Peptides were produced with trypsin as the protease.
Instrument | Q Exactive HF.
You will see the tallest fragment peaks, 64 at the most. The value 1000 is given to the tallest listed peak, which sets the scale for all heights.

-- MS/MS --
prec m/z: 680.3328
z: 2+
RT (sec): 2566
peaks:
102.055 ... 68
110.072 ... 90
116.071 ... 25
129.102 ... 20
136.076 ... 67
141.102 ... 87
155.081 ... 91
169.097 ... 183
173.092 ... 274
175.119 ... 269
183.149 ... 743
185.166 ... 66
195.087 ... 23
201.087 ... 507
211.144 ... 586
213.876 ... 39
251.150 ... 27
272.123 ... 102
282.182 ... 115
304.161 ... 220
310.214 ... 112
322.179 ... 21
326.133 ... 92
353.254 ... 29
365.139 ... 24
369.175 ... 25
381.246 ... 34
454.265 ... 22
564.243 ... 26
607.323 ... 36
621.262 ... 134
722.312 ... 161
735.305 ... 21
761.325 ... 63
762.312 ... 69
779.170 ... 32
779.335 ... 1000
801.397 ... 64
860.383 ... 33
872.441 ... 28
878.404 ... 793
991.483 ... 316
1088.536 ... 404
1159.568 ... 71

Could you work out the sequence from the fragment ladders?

Given a precursor m/z of 680.3328 and a charge of 2+, the neutral mass equals 1358.651 Da.

In the y series, reading runs from the C-terminus and begins at water plus a proton (19.018):
y1 175.119: +156.101 = R
y2 304.161: +129.042 = E
y4 564.243: +260.082 = possibly E + M (order not shown)
y5 621.262: +57.019 = G
y6 722.312: +101.050 = T
y7 779.335: +57.023 = G
y8 878.404: +99.069 = V
y9 991.483: +113.079 = L/I
y10 1088.536: +97.053 = P
y11 1159.568: +71.032 = A
The last y ion falls 200.09 short of MH+, which corresponds to possibly A + E (order not shown)

With a proton (1.007) as the starting point, the b ladder from the N-terminus reads:
b2 201.087: +200.080 = possibly A + E (order not shown)
b3 272.123: +71.036 = A
b4 369.175: +97.052 = P

Putting the steps together: [200.080]APLVGTG[260.082]ER. This is not a full sequence. Any L could be I.

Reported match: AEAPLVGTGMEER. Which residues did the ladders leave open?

AE accounts for the 200.080 gap (calc. 200.080).
ME accounts for the 260.082 gap (calc. 260.083).
Peptide mass: 1358.650 Da (calculated).

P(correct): 0.99
Interpreted peaks: 175.119 y1, 304.161 y2, 564.243 y4, 621.262 y5, 722.312 y6, 779.335 y7, 878.404 y8, 991.483 y9, 1088.536 y10, 1159.568 y11, 201.087 b2, 272.123 b3, 369.175 b4, 761.325 y7-H2O, 762.312 y7-NH3, 860.383 y8-H2O, 173.092 a2, 141.102 AP-CO internal, 169.097 AP internal, 183.149 PL-CO internal, 211.144 PL internal, 282.182 APL internal, 310.214 PLV internal, 381.246 APLV internal, 102.055 immonium E